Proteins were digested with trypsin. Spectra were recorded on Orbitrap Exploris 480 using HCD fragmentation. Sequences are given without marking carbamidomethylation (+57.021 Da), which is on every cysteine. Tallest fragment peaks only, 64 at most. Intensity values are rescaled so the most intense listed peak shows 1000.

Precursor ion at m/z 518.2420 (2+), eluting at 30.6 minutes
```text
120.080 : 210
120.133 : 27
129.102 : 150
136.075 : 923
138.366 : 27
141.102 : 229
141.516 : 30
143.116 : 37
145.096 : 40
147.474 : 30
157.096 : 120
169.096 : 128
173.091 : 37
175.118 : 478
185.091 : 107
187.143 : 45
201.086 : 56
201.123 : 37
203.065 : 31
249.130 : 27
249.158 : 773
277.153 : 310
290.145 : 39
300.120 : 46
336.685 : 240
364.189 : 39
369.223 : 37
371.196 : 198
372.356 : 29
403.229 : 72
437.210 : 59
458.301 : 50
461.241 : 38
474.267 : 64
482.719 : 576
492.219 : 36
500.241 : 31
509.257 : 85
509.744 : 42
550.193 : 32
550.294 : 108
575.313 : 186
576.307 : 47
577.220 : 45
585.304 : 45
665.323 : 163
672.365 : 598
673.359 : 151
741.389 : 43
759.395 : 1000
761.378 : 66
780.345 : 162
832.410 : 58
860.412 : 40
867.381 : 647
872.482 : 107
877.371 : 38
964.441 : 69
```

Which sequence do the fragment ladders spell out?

Given a precursor m/z of 518.2420 and a charge of 2+, the neutral mass equals 1034.469 Da.

y ions, from the C-terminus, starting at water plus a proton (19.018):
y1 175.118: +156.100 = R
y2 290.145: +115.027 = D
y3 437.210: +147.065 = F
y4 550.294: +113.084 = L/I
y5 665.323: +115.029 = D
y6 780.345: +115.022 = D
y7 867.381: +87.036 = S
y8 964.441: +97.060 = P
From: last y ion; to: whole peptide (MH+); difference: 71.04 = A

The peptide assignment is APSDDLFDR, for which the calculated mass is 1034.467 Da. The ladders do not distinguish L from I.

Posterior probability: 99%
What each peak is:
- 120.080: F immonium
- 141.102: a2
- 169.096: b2
- 175.118: y1
- 290.145: y2
- 300.120: PSD internal
- 437.210: y3
- 482.719: y8²⁺
- 550.294: y4
- 665.323: y5
- 780.345: y6
- 867.381: y7
- 964.441: y8